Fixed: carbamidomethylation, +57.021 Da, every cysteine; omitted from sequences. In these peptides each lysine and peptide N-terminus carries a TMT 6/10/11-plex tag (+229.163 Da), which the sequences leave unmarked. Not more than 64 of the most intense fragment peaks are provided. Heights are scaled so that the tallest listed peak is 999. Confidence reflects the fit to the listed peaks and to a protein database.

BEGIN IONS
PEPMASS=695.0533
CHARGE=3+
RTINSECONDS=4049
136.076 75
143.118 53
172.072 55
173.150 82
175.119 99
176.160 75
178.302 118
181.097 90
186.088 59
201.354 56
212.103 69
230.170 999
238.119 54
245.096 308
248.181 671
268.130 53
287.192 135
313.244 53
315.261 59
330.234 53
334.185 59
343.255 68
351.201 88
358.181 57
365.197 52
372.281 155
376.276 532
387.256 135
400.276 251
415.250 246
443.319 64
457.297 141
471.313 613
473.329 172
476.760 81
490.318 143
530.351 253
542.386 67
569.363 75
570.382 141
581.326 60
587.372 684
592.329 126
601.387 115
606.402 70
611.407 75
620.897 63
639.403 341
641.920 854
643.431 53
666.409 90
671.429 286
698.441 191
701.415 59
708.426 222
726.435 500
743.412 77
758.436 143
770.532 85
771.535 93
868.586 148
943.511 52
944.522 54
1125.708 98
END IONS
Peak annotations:
376.276	y1 +K
490.318	y2 +N
587.372	y3 +P
701.415	y4 +N
758.436	y5 +G
943.511	y7 +NA
287.192	b1 +G
400.276	b2 +I
471.313	b3 +A
639.403	b5 +PA
726.435	b6 +S
569.363	y3-H2O
708.426	b6-H2O
372.281	a2
443.319	a3
611.407	a5
698.441	a6
358.181	internal-PM(ox)L
230.170	cleaved tag
944.522	y7 isotope
Peptide candidates:
* GIAPASPM(ox)LGNAGNPNK: firm
Elemental formula: C84[13C]8H153N23[15N]2O27S | Monoisotopic mass: 2082.1298 Da | Mass error: +4.0 ppm | Explained intensity: 48% | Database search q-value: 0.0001 | Observed mass: 2082.138 Da | Order not shown by the fragments: P4-A5, P7-G10, N11-A12
Likely also present: LNITPNSGATGNNAGPK, charge 3, m/z 695.39; its peaks: b2 457.297, y2 473.329, y3 530.351, b3 570.382, y4 601.387, b4 671.429

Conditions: The sample derives from Mus musculus. enzyme=trypsin. MS used: Orbitrap Fusion Lumos.